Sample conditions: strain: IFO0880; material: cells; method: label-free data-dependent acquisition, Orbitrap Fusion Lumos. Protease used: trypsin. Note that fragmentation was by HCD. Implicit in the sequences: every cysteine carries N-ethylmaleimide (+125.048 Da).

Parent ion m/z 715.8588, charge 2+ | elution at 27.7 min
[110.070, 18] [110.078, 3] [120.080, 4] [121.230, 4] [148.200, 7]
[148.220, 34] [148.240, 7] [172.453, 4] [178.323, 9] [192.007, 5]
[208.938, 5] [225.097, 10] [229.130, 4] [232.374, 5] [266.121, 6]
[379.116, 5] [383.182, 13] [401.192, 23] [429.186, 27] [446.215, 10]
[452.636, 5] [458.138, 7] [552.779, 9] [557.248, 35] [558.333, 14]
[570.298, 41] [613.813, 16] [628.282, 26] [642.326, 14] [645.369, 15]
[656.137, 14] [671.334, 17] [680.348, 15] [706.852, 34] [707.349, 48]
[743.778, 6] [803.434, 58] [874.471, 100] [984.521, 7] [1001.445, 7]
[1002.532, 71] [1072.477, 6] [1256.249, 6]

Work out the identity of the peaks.
558.33 [y6]; 645.37 [y7 +S]; 803.43 [y9 +SA]; 874.47 [y10 +A]; 1002.53 [y11 +Q]; 570.30 [y12^2+ +H]; 613.81 [y13^2+ +S]; 642.33 [y14^2+ +G]; 429.19 [b4]; 557.25 [b5 +Q]; 628.28 [b6 +A]; 1001.45 [b11]; 1072.48 [b12 +A]; 671.33 [b14^2+ +LR]; 229.13 [y2-NH3]; 984.52 [y11-H2O]; 401.19 [a4]; 706.85 [parent-H2O^2+]; 707.35 [parent-NH3^2+]; 225.10 [internal SH]; 110.07 [imm(H)]; 120.08 [imm(F)]

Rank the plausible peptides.
- FGSHQASASGAALRA (prob. 0.99)

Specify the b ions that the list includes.
b4, b5, b6, b11, b12 and b14.

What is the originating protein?
Plasma membrane ATPase (FGENESH: predicted gene_4.96, A0A0K3C9M6, Rhodotorula toruloides), residues 987 to 1001; the same sequence is also encoded elsewhere (other genes: 1).